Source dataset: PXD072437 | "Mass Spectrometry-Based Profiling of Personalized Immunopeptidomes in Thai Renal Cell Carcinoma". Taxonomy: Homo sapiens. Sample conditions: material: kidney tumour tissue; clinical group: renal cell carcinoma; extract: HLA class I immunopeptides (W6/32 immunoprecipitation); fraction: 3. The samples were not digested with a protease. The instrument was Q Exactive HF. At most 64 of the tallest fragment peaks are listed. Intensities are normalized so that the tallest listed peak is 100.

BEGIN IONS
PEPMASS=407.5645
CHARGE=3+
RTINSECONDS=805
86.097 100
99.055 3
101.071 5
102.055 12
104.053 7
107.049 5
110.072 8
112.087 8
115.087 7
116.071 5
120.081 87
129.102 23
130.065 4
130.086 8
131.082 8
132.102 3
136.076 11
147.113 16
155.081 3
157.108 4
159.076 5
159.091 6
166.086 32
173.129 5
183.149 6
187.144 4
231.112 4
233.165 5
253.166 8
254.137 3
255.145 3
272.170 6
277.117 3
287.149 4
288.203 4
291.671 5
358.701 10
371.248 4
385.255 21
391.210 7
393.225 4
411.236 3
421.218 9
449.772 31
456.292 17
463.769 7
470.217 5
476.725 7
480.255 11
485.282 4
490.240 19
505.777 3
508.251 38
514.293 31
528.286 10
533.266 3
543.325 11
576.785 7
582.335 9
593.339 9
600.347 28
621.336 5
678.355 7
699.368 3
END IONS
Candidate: RTYSLGSALRP (confidence 0.99)
Modified residues: none | Formula: C53H89N17O16 | Theoretical neutral mass: 1219.6673 Da | Mass error: +3.6 ppm | Share of listed intensity explained: 43% | Bond coverage: 8 of 10 | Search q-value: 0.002 | Organism: Homo sapiens | Precursor neutral mass: 1219.672 Da | Residues whose order the peaks leave open: R1-Y3
Assigned peaks: 86.10 Imm-L/I, 508.25 b4+, 600.35 y6+, 385.26 y3+, 490.24 b4-H2O+, 456.29 y4+, 543.33 y5+, 480.26 a4+, 136.08 Imm-Y, 421.22 b3+, 582.34 y6-H2O+, 593.34 a5+, 112.09 Imm-R-NH3, 678.36 b6+, 272.17 y2+, 621.34 b5+, 116.07 y1+, 291.67 y6-H2O++, 393.23 a3+, 255.15 y2-NH3+